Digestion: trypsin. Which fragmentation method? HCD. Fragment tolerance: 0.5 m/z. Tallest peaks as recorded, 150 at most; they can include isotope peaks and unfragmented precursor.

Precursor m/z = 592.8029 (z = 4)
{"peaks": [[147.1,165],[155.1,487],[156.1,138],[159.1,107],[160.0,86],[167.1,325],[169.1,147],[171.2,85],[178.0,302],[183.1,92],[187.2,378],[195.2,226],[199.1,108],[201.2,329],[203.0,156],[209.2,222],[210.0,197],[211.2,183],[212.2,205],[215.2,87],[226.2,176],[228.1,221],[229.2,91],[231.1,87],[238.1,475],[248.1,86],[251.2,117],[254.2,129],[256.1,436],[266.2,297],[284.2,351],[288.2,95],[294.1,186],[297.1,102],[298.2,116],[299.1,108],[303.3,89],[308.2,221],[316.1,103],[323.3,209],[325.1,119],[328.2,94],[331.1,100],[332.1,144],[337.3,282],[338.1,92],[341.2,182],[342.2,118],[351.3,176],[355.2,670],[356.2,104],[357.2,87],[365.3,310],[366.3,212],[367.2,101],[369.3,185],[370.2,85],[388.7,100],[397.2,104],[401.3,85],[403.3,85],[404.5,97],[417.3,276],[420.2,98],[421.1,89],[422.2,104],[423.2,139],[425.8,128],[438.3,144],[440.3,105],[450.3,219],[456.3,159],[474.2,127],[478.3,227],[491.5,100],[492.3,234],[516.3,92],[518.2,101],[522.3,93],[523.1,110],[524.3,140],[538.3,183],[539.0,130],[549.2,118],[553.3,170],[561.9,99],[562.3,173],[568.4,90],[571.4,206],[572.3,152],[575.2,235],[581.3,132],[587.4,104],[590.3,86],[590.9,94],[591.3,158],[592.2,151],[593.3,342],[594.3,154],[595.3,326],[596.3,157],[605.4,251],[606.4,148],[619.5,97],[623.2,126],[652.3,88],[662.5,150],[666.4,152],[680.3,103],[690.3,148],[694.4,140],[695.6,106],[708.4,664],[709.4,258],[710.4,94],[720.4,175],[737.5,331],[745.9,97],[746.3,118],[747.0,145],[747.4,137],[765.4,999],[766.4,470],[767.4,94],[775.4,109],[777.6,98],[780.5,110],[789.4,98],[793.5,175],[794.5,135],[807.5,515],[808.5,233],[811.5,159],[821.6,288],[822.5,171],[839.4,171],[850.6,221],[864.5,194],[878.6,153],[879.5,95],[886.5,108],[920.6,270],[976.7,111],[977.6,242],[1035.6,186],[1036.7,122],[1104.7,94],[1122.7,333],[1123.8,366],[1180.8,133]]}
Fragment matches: -
Rank 1: unassigned
Precursor neutral mass: 2367.182 Da